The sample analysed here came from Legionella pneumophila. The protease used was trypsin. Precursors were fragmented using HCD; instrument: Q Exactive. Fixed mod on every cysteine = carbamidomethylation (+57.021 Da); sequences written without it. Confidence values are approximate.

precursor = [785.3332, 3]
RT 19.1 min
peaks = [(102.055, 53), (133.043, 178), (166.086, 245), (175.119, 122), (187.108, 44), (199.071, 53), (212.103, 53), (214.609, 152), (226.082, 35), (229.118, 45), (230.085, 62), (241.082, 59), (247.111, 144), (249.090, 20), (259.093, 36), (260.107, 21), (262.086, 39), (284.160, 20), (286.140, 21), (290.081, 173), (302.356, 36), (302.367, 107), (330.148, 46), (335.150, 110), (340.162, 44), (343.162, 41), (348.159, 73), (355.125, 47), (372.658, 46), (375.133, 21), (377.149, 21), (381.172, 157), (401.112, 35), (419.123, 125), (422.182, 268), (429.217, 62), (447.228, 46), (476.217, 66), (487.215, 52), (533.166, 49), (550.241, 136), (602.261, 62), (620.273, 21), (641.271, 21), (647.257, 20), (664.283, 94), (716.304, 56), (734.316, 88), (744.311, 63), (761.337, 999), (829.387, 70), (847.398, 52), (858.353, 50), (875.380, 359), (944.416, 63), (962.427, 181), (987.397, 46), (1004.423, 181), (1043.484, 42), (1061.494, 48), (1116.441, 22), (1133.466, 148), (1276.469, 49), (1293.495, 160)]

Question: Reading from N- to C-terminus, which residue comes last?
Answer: Residue: arginine (R).

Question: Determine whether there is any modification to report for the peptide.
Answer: Yes, report oxidation on M2.

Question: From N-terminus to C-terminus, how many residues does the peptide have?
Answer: Peptide length = 22 residues.

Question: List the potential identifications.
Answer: VM[+15.9949]TGAGSGGIDVCEENPNQSCR, very high

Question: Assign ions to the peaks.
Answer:
761.337 → y6
875.380 → y7
422.182 → y3
962.427 → b11
1004.423 → y8
133.043 → C(cam) immonium
290.081 → internal CE
1293.495 → y10
381.172 → y6++
1133.466 → y9
247.111 → b2
550.241 → y4
419.123 → internal CEE
175.119 → y1
335.150 → y2
664.283 → y5
734.316 → b9
348.159 → b3
829.387 → b10-H2O
476.217 → b5
744.311 → y6-NH3
944.416 → b11-H2O
602.261 → b7-H2O
241.082 → internal EE-H2O
716.304 → b9-H2O
102.055 → E immonium
212.103 → internal NP
847.398 → b10
858.353 → y7-NH3
533.166 → internal CEEN
1276.469 → y10-NH3
1061.494 → b12
987.397 → y8-NH3
372.658 → y6-NH3++
330.148 → b3-H2O
229.118 → internal ID
340.162 → internal PNQ
1043.484 → b12-H2O
343.162 → internal GGID
262.086 → internal CE-CO
259.093 → internal EE
401.112 → internal CEE-H2O
1116.441 → y9-NH3
286.140 → internal GID
620.273 → b7
377.149 → internal M[+15.9949]TGA
260.107 → internal VC
375.133 → internal DVC
249.090 → internal M[+15.9949]T
647.257 → y10++
284.160 → b3-CH4SO

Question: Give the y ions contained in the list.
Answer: y1, y2, y3, y4, y5, y6, y7, y8, y9 and y10.

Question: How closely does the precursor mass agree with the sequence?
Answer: theoretical_mz=785.3317; error=+1.9 ppm.